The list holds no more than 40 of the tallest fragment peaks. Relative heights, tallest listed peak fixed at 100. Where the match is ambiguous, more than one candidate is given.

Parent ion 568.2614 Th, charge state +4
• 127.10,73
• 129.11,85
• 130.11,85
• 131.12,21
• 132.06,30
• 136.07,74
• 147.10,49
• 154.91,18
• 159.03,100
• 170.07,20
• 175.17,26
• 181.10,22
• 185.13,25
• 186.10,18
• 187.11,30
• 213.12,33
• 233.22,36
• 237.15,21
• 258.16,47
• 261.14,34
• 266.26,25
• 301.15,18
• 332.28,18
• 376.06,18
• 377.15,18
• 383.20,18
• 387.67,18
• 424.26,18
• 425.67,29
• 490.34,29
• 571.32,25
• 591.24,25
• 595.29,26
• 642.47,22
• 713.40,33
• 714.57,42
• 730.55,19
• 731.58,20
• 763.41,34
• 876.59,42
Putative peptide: VWTNC(cam)YHQYPAHAAFGGYK
Posterior probability: 0.90
Precursor mass error: +0.1 ppm
Share of listed intensity explained: 38%
Precursor neutral mass: 2269.016 Da
Residues the ladder does not order: V1-Q8, Y9-A11, G16-Y18
Peak annotations:
• 127.10,73 (?)
• 129.11,85 (y1-H2O)
• 130.11,85 (?)
• 131.12,21 (?)
• 132.06,30 (?)
• 136.07,74 (Imm-Y)
• 147.10,49 (y1)
• 154.91,18 (?)
• 159.03,100 (Imm-W)
• 170.07,20 (?)
• 175.17,26 (?)
• 181.10,22 (?)
• 185.13,25 (?)
• 186.10,18 (?)
• 187.11,30 (?)
• 213.12,33 (?)
• 233.22,36 (?)
• 237.15,21 (?)
• 258.16,47 (a2)
• 261.14,34 (?)
• 266.26,25 (?)
• 301.15,18 (?)
• 332.28,18 (?)
• 376.06,18 (?)
• 377.15,18 (?)
• 383.20,18 (?)
• 387.67,18 (?)
• 424.26,18 (y4)
• 425.67,29 (y8^2)
• 490.34,29 (?)
• 571.32,25 (y5)
• 591.24,25 (y11^2)
• 595.29,26 (?)
• 642.47,22 (y6)
• 713.40,33 (y7)
• 714.57,42 (?)
• 730.55,19 (?)
• 731.58,20 (?)
• 763.41,34 (?)
• 876.59,42 (?)

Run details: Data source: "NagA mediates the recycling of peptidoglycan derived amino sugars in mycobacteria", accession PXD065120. The sample was taken from Mycolicibacterium smegmatis. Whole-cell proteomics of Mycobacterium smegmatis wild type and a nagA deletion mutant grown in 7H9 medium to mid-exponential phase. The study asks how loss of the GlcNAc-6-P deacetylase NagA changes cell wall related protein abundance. Conditions of this sample: material: whole cells; medium: Middlebrook 7H9; time: mid-exponential phase (OD600 0.8); genotype: wild type. The digesting enzyme was trypsin. Instrument: Orbitrap Fusion. Expect fragment mass errors of up to 0.5 m/z.